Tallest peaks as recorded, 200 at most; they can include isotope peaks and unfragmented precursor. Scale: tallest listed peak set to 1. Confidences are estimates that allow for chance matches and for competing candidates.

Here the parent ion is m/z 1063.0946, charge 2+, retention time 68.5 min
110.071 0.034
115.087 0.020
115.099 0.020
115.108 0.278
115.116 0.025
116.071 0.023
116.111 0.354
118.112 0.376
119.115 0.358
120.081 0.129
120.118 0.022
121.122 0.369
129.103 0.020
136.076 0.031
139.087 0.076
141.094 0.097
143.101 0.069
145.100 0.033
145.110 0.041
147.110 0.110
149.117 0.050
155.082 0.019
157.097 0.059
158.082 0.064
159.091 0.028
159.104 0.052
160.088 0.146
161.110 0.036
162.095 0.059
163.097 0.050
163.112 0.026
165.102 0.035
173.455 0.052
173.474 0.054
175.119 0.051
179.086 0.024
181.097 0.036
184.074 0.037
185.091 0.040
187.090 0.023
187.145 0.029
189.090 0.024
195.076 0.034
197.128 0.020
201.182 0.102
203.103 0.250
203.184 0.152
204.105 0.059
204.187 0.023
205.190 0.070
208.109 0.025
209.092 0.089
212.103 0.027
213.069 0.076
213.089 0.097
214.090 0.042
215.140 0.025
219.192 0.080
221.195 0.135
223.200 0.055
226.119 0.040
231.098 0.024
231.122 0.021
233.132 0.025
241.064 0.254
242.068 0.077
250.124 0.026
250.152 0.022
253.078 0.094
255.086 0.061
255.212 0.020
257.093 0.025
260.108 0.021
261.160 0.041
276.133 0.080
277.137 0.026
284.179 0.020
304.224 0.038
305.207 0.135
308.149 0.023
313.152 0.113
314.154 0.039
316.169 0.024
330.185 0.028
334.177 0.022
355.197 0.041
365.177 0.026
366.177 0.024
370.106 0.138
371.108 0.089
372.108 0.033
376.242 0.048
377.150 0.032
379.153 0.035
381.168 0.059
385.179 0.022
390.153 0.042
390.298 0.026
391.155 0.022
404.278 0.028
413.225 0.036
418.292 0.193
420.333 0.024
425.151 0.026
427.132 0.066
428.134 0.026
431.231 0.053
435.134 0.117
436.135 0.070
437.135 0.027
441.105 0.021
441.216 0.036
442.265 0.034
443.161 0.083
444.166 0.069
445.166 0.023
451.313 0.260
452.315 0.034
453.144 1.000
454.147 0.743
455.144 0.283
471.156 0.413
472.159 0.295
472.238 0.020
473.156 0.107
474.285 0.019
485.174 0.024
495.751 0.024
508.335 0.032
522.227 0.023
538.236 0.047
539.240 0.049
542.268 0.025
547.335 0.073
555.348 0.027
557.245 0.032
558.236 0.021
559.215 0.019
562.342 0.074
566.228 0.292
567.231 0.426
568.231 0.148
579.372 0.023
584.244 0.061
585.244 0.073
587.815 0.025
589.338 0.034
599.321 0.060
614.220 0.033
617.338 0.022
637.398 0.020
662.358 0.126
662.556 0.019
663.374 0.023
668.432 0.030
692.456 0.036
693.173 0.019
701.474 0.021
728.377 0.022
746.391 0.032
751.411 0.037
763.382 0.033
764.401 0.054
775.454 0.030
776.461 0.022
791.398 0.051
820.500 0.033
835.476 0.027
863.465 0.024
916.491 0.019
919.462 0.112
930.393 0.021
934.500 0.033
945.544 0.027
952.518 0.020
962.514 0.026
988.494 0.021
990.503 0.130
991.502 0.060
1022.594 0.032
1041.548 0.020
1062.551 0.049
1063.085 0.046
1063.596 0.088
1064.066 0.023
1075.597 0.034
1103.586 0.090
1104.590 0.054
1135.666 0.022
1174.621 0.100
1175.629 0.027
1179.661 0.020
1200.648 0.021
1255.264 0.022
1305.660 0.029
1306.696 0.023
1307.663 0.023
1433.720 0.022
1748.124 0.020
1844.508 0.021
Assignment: [iTRAQ8plex]-IEDEQALAMQLQK[iTRAQ8plex] (highly likely)
Calculated monoisotopic mass: 2124.1710 Da
Mass error: +1.7 ppm
Bonds covered: 12 of 12
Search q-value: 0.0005
Precursor neutral mass: 2124.175 Da
Interpreted peaks: tag reporter = 115.108, tag reporter = 115.116, tag reporter = 116.111, tag reporter = 118.112, tag reporter = 119.115, tag reporter = 120.118, tag reporter = 121.122, a1+ = 390.298, b1+ = 418.292, y1+ = 451.313, y1+ 13C = 452.315, b2+ = 547.335, y2-NH3+ = 562.342, y2+ = 579.372, b3+ = 662.358, y3+ = 692.456, b4+ = 791.398, y4+ = 820.500, b5+ = 919.462, b6+ = 990.503, b6+ 13C = 991.502, y6+ = 1022.594, precursor++ = 1063.085, b7+ = 1103.586, b7+ 13C = 1104.590, y7+ = 1135.666, b8+ = 1174.621, b8+ 13C = 1175.629, b9+ = 1305.660, b10+ = 1433.720

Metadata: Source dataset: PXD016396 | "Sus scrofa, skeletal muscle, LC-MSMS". Sample organism: Sus scrofa domesticus. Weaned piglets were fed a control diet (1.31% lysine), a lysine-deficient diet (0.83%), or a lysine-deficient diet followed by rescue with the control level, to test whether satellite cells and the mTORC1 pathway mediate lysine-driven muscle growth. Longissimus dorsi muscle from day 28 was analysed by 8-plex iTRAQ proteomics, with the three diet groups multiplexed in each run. Recorded for this sample: run type: fraction series; strain: Duroc x Landrace x Large White crossbred; material: longissimus dorsi skeletal muscle; multiplexed diets: control (1.31% lysine), lysine deficiency (0.83% lysine), lysine rescue, pooled reference; fraction: 10. Digestion of the proteins employed trypsin. Spectra from Orbitrap Fusion, fragmentation method HCD.